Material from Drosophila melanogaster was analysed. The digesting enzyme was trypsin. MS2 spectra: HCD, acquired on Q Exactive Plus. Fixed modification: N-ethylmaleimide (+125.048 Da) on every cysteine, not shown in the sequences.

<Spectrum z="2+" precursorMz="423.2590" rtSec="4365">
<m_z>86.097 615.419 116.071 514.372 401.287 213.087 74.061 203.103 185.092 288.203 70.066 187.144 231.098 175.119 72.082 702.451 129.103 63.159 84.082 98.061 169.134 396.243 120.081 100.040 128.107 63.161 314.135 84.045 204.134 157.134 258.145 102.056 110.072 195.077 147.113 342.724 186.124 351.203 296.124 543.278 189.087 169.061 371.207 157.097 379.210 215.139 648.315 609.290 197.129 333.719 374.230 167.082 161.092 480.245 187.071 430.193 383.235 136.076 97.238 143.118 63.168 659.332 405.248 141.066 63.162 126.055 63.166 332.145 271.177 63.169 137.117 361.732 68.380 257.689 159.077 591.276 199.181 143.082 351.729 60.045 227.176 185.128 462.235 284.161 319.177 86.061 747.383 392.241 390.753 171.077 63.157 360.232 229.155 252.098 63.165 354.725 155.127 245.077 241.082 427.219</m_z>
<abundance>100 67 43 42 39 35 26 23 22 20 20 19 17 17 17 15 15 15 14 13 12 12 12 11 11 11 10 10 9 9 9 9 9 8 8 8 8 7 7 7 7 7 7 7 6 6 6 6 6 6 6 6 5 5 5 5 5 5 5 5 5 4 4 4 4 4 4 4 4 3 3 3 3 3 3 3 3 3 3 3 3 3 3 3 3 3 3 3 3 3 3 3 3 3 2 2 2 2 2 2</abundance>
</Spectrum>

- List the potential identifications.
  - [+42.0106]-TSTLILR [0.90]

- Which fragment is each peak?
  175.119 is y1 +R, 288.203 is y2 +L, 401.287 is y3 +I, 514.372 is y4 +L, 257.689 is y4(2+), 615.419 is y5 +T, 702.451 is y6 +S, 351.729 is y6(2+), 231.098 is b2 +[+42.0106]-TS, 332.145 is b3 +T, 271.177 is y2-NH3, 342.724 is y6-H2O(2+), 213.087 is b2-H2O, 314.135 is b3-H2O, 427.219 is b4-H2O, 116.071 is a1, 203.103 is a2, 161.092 is internal-ST-CO, 171.077 is internal-ST-H2O, 187.144 is internal-TL-CO, 189.087 is internal-ST, 197.129 is internal-TL-H2O, 199.181 is internal-LI-CO, 215.139 is internal-TL, 227.176 is internal-LI, 60.045 is imm. S, 74.061 is imm. T, 86.097 is imm. L/I

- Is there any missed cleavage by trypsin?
  It has none.

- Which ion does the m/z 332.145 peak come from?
  m/z 332.145 is b3: the first 3 residues (TST), charge 1+.